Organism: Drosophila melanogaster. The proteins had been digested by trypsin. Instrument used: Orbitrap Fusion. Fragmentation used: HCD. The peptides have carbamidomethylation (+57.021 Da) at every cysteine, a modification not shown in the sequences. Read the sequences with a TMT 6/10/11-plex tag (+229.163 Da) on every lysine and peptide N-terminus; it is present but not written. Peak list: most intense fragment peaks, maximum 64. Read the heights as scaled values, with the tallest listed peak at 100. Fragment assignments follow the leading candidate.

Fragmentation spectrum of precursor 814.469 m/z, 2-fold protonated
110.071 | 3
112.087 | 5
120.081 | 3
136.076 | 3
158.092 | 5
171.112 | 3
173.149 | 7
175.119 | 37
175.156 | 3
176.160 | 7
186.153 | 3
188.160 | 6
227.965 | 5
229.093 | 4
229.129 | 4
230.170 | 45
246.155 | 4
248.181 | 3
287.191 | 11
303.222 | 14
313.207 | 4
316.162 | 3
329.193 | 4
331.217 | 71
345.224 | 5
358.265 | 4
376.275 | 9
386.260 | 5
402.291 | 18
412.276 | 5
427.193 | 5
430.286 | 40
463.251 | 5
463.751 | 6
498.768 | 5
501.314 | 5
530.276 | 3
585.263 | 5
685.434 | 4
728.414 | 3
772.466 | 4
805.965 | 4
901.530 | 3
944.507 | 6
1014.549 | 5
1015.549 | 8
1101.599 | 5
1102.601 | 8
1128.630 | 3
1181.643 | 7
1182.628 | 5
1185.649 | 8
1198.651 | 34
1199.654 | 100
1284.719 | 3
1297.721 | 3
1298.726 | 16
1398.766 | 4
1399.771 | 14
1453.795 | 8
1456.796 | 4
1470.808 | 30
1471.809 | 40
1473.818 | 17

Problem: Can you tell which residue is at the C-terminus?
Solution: That is arginine (R).

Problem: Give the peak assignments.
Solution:
| m/z | ion |
|---|---|
| 112.087 | imm R-NH3 |
| 158.092 | y1-NH3+ |
| 175.119 | y1+ |
| 229.129 | y2-NH3+ |
| 230.170 | whole tag |
| 246.155 | y2+ |
| 303.222 | a1+ |
| 331.217 | b1+ |
| 345.224 | y3+ |
| 402.291 | a2+ |
| 412.276 | b2-H2O+ |
| 427.193 | internal PSNQ |
| 430.286 | b2+ |
| 501.314 | y5+ |
| 585.263 | internal PSNQSA |
| 685.434 | y7+ |
| 728.414 | b5+ |
| 772.466 | y8+ |
| 1014.549 | b8+ |
| 1101.599 | y11+ |
| 1198.651 | y12+ |
| 1297.721 | y13+ |

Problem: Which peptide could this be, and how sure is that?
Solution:
1. TVPSNQSAIGVVAR	0.99